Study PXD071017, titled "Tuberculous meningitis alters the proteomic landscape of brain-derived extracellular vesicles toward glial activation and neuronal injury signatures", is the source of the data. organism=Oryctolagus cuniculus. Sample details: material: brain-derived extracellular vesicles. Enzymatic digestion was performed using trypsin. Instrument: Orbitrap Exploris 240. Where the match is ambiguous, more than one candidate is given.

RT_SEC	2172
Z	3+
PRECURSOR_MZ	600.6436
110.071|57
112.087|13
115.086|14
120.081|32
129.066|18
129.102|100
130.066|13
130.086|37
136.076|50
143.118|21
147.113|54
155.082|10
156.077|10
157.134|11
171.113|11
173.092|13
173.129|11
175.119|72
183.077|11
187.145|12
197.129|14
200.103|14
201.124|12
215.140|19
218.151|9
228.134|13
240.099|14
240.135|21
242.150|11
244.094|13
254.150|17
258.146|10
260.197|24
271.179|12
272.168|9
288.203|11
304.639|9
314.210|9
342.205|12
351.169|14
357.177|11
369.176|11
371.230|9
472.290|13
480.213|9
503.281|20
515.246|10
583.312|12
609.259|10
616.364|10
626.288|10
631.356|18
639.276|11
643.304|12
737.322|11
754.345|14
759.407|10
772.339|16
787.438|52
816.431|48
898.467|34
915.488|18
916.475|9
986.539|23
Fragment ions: y1 +K at 147.113 | y2 +L at 260.197 | y4 +NE at 503.281 | y5 +I at 616.364 | y7 +GN at 787.438 | y8 +Q at 915.488 | b2 +EK at 258.146 | b6 at 772.339 | y1-H2O at 129.102 | y1-NH3 at 130.086 | y3-H2O at 371.230 | y8-NH3 at 898.467 | b2-H2O at 240.135 | b3-H2O at 369.176 | b5-H2O at 626.288 | b6-H2O at 754.345 | int. INE at 357.177 | int. KEEQ at 515.246
Match: EKEEQQLQGNINELK (99%)
Mods: none
Chemical formula: C75H126N22O29
Monoisotopic mass: 1798.9061 Da
Neutral mass: 1798.909 Da
Residues whose order the peaks leave open: E1-K2, E3-Q6, G9-N10, N12-E13